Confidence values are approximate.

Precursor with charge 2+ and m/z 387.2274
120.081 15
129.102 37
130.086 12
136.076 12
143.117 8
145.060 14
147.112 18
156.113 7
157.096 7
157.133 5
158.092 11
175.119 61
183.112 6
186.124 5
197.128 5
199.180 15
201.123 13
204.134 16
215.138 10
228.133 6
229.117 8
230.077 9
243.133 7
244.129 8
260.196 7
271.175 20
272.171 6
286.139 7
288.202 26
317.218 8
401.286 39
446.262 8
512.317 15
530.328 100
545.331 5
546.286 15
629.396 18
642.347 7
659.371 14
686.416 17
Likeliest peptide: SGVEIIR
Reliability: 50%
Also possible: SGVELLR, probability 50%
Leucine and isoleucine cannot be told apart here.
Explained peaks (best match):
m/z 129.102: internal GV-CO
m/z 145.060: b2
m/z 157.096: internal GV
m/z 158.092: y1-NH3
m/z 175.119: y1
m/z 201.123: internal VE-CO
m/z 215.138: internal EI-CO
m/z 229.117: internal VE
m/z 243.133: internal EI
m/z 244.129: b3
m/z 271.175: y2-NH3
m/z 286.139: internal GVE
m/z 288.202: y2
m/z 401.286: y3
m/z 512.317: y4-H2O
m/z 530.328: y4
m/z 629.396: y5
m/z 686.416: y6

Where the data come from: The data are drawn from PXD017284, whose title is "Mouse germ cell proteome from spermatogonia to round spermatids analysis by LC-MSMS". In terms of species, the sample is from Mus musculus. The sample: material: male germ cells; time: round spermatids; fraction: fraction 1. Proteins were cut into peptides with trypsin. Fragmentation by HCD; spectra measured on Q Exactive HF.